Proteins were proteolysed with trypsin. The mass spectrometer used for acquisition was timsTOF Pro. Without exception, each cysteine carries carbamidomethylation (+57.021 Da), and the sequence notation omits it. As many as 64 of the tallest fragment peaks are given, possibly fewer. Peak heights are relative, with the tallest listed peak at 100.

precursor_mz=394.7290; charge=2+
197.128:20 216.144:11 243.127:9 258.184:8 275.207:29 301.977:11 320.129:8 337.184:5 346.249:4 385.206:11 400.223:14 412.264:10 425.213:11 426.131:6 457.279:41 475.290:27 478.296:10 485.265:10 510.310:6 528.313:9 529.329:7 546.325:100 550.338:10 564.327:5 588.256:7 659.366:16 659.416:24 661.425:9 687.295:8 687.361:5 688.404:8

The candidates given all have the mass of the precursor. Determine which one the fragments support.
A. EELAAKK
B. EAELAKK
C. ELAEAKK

Candidate C. Tally of matched b and y ions: 3 for A, 3 for B and 5 for C.

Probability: 0.99
Fragment matches:
y2	275.207
y3	346.249
y4	475.290
y5	546.325
y6	659.416
y2-NH3	258.184
y4-H2O	457.279
y5-H2O	528.313
b4-H2O	425.213
internal AEAK	400.223